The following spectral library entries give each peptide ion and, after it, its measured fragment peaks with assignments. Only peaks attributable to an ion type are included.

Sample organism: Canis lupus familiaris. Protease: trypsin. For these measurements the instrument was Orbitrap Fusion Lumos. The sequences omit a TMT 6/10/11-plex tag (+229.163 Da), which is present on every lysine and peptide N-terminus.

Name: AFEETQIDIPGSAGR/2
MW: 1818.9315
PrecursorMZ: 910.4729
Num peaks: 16
175.119 11 y1+
230.170 47 tag ion
273.213 10 a1+
301.208 22 b1+
527.258 15 y6-NH3+
544.283 26 y6+
577.321 22 b3+
657.369 100 y7+
706.363 26 b4+
807.413 13 b5+
935.463 19 b6+
1114.592 17 y11+
1163.578 82 b8+
1243.631 15 y12+
1372.681 13 y13+
1519.738 18 y14+
Confidence: 99%

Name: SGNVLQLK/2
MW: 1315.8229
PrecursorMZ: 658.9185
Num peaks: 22
230.170 100 tag ion
289.207 9 a1+
317.202 11 b1+
374.223 6 b2+
376.276 59 y1+
488.268 46 b3+
489.360 34 y2+
559.340 36 a4+
587.337 51 b4+
600.396 8 y3-NH3+
617.419 35 y3+
649.914 14 parent-H2O++
650.407 32 parent-NH3++
672.427 10 a5+
700.421 43 b5+
730.505 39 y4+
800.482 10 a6+
828.479 61 b6+
829.572 10 y5+
941.561 23 b7+
943.606 5 y6+
1000.634 12 y7+
Confidence: 99%